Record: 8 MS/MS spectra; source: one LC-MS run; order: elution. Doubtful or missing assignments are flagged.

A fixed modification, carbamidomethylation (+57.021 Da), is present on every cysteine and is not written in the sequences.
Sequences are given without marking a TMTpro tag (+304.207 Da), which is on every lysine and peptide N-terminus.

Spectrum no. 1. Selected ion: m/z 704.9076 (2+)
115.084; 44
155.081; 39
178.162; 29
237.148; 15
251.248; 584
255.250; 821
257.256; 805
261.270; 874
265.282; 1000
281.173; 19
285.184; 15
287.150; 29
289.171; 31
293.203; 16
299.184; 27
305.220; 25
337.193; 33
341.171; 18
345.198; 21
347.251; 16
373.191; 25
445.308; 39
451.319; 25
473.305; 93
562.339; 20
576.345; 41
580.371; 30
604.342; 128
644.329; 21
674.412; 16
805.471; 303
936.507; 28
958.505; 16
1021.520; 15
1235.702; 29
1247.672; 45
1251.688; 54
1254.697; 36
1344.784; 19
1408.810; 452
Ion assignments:
y1 +K	451.319
y2 +E	580.371
y4 +PQ	805.471
y5 +M	936.507
b2 +PA	473.305
b3 +M	604.342
b6 +PQE	958.505
a2	445.308
a3	576.345
p	1408.810
Candidate: PAMPQEK
P(correct): 0.35
Competing matches: none in contention
Neutral mass: 1407.801 Da

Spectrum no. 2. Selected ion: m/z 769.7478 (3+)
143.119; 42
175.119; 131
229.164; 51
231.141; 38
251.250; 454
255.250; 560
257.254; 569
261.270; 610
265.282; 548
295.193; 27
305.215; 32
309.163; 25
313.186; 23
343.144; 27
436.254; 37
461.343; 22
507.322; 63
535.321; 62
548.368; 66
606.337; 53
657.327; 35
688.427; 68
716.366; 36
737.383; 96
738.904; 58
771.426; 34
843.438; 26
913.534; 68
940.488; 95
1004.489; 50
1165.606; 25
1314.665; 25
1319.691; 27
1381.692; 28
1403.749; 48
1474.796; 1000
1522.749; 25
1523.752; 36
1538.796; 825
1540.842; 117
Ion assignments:
y2 +PK	548.368
y4 +GT[-18.0106]	688.427
y6 +PQ	913.534
b3 +SDV	606.337
b4 +M	737.383
tag ion	305.215
Candidate: SDVMVNSQQTPQGT[-18.0106]PK
P(correct): 0.35
Competing matches: none in contention
Neutral mass: 2306.222 Da

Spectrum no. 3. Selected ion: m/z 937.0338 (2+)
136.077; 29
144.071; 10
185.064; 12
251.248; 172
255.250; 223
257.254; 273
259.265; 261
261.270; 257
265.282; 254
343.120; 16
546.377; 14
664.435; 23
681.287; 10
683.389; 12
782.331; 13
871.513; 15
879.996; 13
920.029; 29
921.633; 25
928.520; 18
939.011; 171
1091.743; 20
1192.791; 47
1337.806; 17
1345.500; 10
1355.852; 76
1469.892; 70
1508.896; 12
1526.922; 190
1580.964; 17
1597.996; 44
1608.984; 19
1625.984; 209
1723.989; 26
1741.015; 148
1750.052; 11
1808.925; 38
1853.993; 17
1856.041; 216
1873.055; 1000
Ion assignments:
y6	681.287
y7 +T	782.331
b3 +KLA	921.633
b5 +AV	1091.743
b6 +T	1192.791
b7 +Y	1355.852
b8 +N	1469.892
b9 +G	1526.922
b10 +V	1625.984
b11 +D	1741.015
b9-H2O	1508.896
b11-NH3	1723.989
a10	1597.996
p-NH3^2	928.520
p	1873.055
Y immonium	136.077
Candidate: KLAAVTYNGVDN
P(correct): 0.99
Competing matches: none in contention
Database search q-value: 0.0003
Neutral mass: 1872.053 Da

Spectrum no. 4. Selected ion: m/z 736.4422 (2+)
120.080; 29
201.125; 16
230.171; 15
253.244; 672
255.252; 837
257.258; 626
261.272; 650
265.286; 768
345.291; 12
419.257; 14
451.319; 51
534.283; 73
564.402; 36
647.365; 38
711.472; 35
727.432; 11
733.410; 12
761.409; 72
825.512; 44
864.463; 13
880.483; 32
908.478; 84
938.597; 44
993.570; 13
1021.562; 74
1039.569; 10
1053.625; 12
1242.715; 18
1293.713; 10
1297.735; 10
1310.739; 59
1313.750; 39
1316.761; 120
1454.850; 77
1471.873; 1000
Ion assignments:
y1 +K	451.319
y2 +I	564.402
y3 +F	711.472
y4 +N	825.512
y5 +L	938.597
y6 +D	1053.625
b1 +N	419.257
b2 +D	534.283
b3 +L	647.365
b4 +N	761.409
b5 +F	908.478
b6 +I	1021.562
a4	733.410
a5	880.483
a6	993.570
p-H2O^2	727.432
p	1471.873
F immonium	120.080
Candidate: NDLNFIK
P(correct): 0.90
Competing matches: none in contention
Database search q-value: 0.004
Neutral mass: 1470.870 Da

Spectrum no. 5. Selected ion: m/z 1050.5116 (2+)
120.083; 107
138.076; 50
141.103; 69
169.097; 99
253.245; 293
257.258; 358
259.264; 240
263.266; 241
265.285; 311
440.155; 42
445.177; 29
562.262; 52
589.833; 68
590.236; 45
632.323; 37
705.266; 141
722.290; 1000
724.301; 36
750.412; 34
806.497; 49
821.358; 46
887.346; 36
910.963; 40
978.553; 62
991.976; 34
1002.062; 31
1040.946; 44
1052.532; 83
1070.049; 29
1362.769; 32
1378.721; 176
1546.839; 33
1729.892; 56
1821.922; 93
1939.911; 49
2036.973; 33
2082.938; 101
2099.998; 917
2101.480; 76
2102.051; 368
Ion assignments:
y3 +CFN	440.155
y6 +PAN	722.290
y7 +V	821.358
b4	750.412
b10	1378.721
b12 +PA	1546.839
y6-NH3	705.266
p	2099.998
internal-PANCF	590.236
F immonium	120.083
Candidate: ACTLNLSQSVPANCFN
P(correct): 0.80
Competing matches: none in contention
Neutral mass: 2099.009 Da

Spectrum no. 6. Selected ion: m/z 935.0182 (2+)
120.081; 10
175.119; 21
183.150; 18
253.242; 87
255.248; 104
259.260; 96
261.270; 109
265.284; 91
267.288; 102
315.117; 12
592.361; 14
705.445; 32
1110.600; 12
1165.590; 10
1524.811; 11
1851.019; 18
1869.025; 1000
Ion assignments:
y1 +R	175.119
b3 +SSI	592.361
b4 +L	705.445
p	1869.025
F immonium	120.081
Candidate: SSILPITEFSDISR
P(correct): 0.60
Competing matches: none in contention
Neutral mass: 1868.022 Da

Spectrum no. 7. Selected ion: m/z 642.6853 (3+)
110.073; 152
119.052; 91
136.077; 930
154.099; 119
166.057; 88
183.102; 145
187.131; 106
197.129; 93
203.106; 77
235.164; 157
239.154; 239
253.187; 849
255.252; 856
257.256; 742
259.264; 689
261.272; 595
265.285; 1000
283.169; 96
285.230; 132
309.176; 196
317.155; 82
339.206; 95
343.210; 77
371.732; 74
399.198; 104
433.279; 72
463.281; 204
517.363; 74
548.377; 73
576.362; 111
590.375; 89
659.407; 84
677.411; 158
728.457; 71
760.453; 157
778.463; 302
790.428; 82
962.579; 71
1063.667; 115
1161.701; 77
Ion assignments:
b2 +TG	463.281
b3 +L	576.362
b4 +T	677.411
b5 +T	778.463
b7 +LA	962.579
b4-H2O	659.407
b5-H2O	760.453
a3	548.377
Y immonium	136.077
Candidate: TGLTTLAQAVQAGYEV
P(correct): 0.85
Competing matches: none in contention
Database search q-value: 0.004
Neutral mass: 1925.034 Da

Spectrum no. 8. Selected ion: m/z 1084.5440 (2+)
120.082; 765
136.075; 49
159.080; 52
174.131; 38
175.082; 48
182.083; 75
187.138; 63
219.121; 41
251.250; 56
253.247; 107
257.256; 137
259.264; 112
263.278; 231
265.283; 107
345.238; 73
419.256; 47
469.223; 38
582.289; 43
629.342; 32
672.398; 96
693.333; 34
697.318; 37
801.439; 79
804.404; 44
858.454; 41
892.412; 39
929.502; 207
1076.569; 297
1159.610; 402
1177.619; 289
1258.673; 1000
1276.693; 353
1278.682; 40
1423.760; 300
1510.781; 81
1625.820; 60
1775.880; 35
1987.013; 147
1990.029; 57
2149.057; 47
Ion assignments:
y1 +Y	182.083
y7	892.412
b1 +N	419.256
b4 +GPV	672.398
b5 +E	801.439
b6 +G	858.454
b7 +A	929.502
b8 +F	1076.569
b9 +T	1177.619
b10 +V	1276.693
b11 +F	1423.760
b12 +S	1510.781
b13 +D	1625.820
b16 +FLT	1987.013
b9-H2O	1159.610
b10-H2O	1258.673
F immonium	120.082
Y immonium	136.075
Candidate: NGPVEGAFTVFSDFLTY
P(correct): 0.99
Competing matches: none in contention
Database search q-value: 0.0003
Neutral mass: 2167.073 Da

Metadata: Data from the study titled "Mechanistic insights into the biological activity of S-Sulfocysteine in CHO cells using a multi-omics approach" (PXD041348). The origin of the sample is Cricetulus griseus. Cell pellets lysed in RIPA, reduced/alkylated, on-bead trypsin digestion (KingFisher), TMTpro 16plex labeling, mixed, high-pH reversed-phase fractionation; nanoLC on Aurora C18 column with timsTOF Pro in DDA-PASEF positive mode. The sample: run type: fraction series; strain: CHO-K1 GS; material: cells; extract: tryptic peptides, high pH reversed-phase fraction; fraction: fraction 3. Digested with trypsin. Instrument | timsTOF Pro.